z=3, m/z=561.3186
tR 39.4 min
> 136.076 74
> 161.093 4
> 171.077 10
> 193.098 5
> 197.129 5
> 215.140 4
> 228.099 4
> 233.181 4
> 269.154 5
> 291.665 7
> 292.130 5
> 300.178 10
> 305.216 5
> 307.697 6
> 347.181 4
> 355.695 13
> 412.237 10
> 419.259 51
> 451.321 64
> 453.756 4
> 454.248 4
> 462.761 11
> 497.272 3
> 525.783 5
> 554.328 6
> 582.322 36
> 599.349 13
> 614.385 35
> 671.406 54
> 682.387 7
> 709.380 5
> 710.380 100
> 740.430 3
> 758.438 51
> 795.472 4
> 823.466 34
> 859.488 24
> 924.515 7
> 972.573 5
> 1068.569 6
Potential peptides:
1) [TMTpro]-NYQLTSGYK[TMTpro]: 0.99
Modified residues: a TMTpro tag on the N-terminus and a TMTpro tag on K9; Elemental formula: C64[13C]14H122N14[15N]4O22; Calculated monoisotopic mass: 1680.9332 Da; Error: +0.4 ppm; Matched intensity: 83%; Bonds covered: 8 of 8; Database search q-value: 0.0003; From protein: Ryanodine receptor 2 (Ryr2, E9Q401); Measured neutral mass: 1680.934 Da; Order taken from the database: none
Peak identities: 136.076 = imm. Y, 197.129 = LT-H2O internal, 215.140 = LT internal, 292.130 = YQ internal, 305.216 = intact tag, 307.697 = y2 2+, 419.259 = b1, 451.321 = y1, 554.328 = a2, 582.322 = b2, 614.385 = y2, 671.406 = y3, 682.387 = a3, 710.380 = b3, 740.430 = y4-H2O, 758.438 = y4, 795.472 = a4, 823.466 = b4, 859.488 = y5, 924.515 = b5, 972.573 = y6, 1068.569 = b7

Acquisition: Sample: Mus musculus. Conditions of this sample: extract: streptavidin-enriched biotinylated proteins; fraction: fraction 7. Proteins were digested with trypsin. Ions fragmented via HCD.